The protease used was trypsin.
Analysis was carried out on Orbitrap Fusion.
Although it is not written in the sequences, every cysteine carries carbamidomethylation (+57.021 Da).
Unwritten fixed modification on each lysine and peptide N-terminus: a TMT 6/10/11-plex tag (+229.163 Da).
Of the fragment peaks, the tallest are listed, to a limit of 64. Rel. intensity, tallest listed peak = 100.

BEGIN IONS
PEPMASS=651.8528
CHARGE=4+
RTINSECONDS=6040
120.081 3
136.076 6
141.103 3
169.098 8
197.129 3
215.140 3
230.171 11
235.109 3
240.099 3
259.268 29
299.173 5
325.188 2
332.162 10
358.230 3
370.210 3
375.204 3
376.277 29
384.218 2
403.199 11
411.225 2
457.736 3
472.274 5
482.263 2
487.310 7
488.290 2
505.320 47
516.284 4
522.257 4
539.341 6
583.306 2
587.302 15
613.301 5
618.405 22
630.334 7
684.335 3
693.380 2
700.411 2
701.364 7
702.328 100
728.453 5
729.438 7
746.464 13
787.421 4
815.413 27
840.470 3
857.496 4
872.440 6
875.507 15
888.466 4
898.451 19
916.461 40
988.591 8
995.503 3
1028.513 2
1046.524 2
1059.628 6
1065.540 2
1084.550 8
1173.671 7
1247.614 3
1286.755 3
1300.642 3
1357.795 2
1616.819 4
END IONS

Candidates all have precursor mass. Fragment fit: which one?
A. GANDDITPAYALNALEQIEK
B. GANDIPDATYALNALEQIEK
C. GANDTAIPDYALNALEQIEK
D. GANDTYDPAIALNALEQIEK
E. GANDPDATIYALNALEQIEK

Pick A, GANDDITPAYALNALEQIEK. Count the b and y ions that match: 19 for A, 16 for B, 16 for C, 15 for D and 16 for E.

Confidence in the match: firm, 99%
Ion assignments:
b5 702.328
y2 505.320
b7 916.461
y1 376.277
b6 815.413
y3 618.405
b7-H2O 898.451
b4 587.302
y5 875.507
y4 746.464
whole tag 230.171
int PAYA 403.199
int PAY 332.162
b9 1084.550
y6 988.591
int PA 169.098
y4-NH3 729.438
y8 1173.671
y2-H2O 487.310
Y immonium 136.076
y7 1059.628
y4-H2O 728.453
b3 472.274
int ALN 299.173
a7 888.466
int PAYAL 516.284
b14 1616.819
a6 787.421
y5-H2O 857.496
int PA-CO 141.103
y9 1286.755
b11-H2O 1300.642
b2 358.230
int IT-H2O 197.129
int ALNA 370.210
b10 1247.614
int IT 215.140
b8-H2O 995.503
int AY 235.109
y2-NH3 488.290
y10 1357.795